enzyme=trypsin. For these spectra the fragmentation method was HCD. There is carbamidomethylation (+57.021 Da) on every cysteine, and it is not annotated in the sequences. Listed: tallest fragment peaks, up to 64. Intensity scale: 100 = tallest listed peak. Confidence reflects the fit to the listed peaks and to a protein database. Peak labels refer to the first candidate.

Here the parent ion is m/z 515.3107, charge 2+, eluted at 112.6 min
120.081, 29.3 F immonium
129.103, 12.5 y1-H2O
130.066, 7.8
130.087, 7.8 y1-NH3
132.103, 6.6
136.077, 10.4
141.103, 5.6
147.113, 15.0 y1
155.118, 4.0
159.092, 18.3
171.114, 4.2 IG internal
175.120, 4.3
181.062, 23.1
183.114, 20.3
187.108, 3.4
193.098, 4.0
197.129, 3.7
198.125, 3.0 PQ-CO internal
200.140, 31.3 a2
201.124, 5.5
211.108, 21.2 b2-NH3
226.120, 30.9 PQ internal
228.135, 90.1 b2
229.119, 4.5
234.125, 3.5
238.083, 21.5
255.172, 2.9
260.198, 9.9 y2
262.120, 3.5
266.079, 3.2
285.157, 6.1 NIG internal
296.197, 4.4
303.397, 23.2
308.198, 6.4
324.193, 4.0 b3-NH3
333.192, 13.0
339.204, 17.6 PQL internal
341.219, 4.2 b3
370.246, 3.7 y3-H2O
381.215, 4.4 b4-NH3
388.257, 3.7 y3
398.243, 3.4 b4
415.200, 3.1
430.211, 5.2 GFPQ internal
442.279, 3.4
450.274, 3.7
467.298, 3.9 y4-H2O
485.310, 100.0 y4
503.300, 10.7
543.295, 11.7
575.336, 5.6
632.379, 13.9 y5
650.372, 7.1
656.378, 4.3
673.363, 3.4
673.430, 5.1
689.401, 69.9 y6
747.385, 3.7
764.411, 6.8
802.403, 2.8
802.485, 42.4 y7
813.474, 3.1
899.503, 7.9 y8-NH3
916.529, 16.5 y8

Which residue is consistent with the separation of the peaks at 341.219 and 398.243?
The step is 57.024; glycine (G) has residue mass 57.021 and matches it.

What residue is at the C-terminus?
Lysine, i.e. K.

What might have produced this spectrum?
  INIGFPQLK [0.99]

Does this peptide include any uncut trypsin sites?
No missed cleavages.

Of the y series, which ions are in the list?
y1, y2, y3, y4, y5, y6, y7 and y8.

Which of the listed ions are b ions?
b2, b3 and b4.

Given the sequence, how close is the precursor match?
Theory gives m/z 515.3082; the error is then +4.8 ppm.